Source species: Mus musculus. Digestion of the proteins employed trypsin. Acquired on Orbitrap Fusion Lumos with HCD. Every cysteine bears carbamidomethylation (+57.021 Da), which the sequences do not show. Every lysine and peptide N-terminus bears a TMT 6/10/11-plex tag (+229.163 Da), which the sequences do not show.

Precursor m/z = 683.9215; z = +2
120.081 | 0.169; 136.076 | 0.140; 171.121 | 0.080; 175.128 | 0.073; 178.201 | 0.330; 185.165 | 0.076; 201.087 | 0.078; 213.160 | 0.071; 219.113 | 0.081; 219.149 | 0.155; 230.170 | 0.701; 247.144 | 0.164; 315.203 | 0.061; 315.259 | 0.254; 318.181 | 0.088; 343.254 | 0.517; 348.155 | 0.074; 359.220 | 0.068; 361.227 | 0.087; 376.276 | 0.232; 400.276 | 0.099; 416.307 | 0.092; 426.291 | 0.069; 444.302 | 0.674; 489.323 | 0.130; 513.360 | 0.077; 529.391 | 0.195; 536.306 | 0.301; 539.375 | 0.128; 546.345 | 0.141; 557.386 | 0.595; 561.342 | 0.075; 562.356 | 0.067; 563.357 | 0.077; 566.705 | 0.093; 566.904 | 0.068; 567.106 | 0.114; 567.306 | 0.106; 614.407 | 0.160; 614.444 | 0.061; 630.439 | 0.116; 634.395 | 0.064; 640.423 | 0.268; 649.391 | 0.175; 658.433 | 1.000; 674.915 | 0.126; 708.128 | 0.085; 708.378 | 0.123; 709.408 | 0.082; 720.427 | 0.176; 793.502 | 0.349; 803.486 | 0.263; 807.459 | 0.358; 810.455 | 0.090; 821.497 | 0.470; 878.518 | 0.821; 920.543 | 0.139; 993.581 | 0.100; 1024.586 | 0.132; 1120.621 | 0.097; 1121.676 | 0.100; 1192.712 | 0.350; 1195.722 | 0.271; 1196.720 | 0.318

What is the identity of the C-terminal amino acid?
Lysine, written K.

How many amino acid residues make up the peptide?
Number of residues: 8.

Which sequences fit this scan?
{"LTITYGP[Oxidation]K": "probable, 90%"}

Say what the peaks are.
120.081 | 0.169 n/a; 136.076 | 0.140 imm(Y); 171.121 | 0.080 n/a; 175.128 | 0.073 n/a; 178.201 | 0.330 n/a; 185.165 | 0.076 n/a; 201.087 | 0.078 n/a; 213.160 | 0.071 n/a; 219.113 | 0.081 n/a; 219.149 | 0.155 n/a; 230.170 | 0.701 intact tag; 247.144 | 0.164 n/a; 315.203 | 0.061 n/a; 315.259 | 0.254 a1; 318.181 | 0.088 n/a; 343.254 | 0.517 b1; 348.155 | 0.074 n/a; 359.220 | 0.068 n/a; 361.227 | 0.087 n/a; 376.276 | 0.232 y1; 400.276 | 0.099 n/a; 416.307 | 0.092 a2; 426.291 | 0.069 b2-H2O; 444.302 | 0.674 b2; 489.323 | 0.130 y2; 513.360 | 0.077 n/a; 529.391 | 0.195 a3; 536.306 | 0.301 n/a; 539.375 | 0.128 b3-H2O; 546.345 | 0.141 y3; 557.386 | 0.595 b3; 561.342 | 0.075 n/a; 562.356 | 0.067 n/a; 563.357 | 0.077 n/a; 566.705 | 0.093 n/a; 566.904 | 0.068 n/a; 567.106 | 0.114 n/a; 567.306 | 0.106 n/a; 614.407 | 0.160 n/a; 614.444 | 0.061 n/a; 630.439 | 0.116 a4; 634.395 | 0.064 n/a; 640.423 | 0.268 b4-H2O; 649.391 | 0.175 n/a; 658.433 | 1.000 b4; 674.915 | 0.126 precursor-H2O++; 708.128 | 0.085 n/a; 708.378 | 0.123 n/a; 709.408 | 0.082 y4; 720.427 | 0.176 n/a; 793.502 | 0.349 a5; 803.486 | 0.263 b5-H2O; 807.459 | 0.358 n/a; 810.455 | 0.090 y5; 821.497 | 0.470 b5; 878.518 | 0.821 b6; 920.543 | 0.139 n/a; 993.581 | 0.100 n/a; 1024.586 | 0.132 y7; 1120.621 | 0.097 n/a; 1121.676 | 0.100 n/a; 1192.712 | 0.350 n/a; 1195.722 | 0.271 n/a; 1196.720 | 0.318 n/a

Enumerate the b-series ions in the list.
b1, b2, b3, b4, b5 and b6.

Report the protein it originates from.
Fatty acid-binding protein, liver (Fabp1, P12710), residues 50 to 57.